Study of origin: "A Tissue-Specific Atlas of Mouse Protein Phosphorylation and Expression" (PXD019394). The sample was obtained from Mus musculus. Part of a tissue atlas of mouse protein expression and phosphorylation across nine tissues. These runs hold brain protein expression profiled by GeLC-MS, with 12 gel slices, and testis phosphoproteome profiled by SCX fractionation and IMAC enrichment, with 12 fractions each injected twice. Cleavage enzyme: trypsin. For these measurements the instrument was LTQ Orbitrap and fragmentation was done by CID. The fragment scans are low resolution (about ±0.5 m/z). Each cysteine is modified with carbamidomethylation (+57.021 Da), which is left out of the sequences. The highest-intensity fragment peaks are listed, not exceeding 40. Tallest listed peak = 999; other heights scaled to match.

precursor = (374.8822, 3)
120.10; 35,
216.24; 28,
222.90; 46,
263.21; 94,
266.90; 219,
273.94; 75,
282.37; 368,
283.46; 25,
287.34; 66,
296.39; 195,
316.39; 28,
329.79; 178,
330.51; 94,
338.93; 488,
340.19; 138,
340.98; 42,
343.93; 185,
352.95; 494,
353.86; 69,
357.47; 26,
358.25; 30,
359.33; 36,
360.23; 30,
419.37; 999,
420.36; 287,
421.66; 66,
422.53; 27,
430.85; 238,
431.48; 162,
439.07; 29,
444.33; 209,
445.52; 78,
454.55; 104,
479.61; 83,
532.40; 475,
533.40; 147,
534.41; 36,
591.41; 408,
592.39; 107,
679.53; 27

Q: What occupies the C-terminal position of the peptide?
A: Phenylalanine (F)

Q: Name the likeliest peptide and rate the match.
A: SKLDFLRPF
Probability: 99%
Not ruled out: none in contention

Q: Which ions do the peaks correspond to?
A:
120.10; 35 immonium F,
216.24; 28 b2,
222.90; 46 b4^2+,
263.21; 94 y2,
266.90; 219 y4^2+,
273.94; 75 none,
282.37; 368 none,
283.46; 25 none,
287.34; 66 none,
296.39; 195 b5^2+,
316.39; 28 none,
329.79; 178 none,
330.51; 94 none,
338.93; 488 none,
340.19; 138 none,
340.98; 42 none,
343.93; 185 b6-18^2+,
352.95; 494 b6^2+,
353.86; 69 none,
357.47; 26 none,
358.25; 30 none,
359.33; 36 none,
360.23; 30 none,
419.37; 999 y3,
420.36; 287 y3 iso1,
421.66; 66 none,
422.53; 27 none,
430.85; 238 b7^2+,
431.48; 162 none,
439.07; 29 none,
444.33; 209 b4,
445.52; 78 b4 iso1,
454.55; 104 y7^2+,
479.61; 83 b8^2+,
532.40; 475 y4,
533.40; 147 y4 iso1,
534.41; 36 none,
591.41; 408 b5,
592.39; 107 b5 iso1,
679.53; 27 y5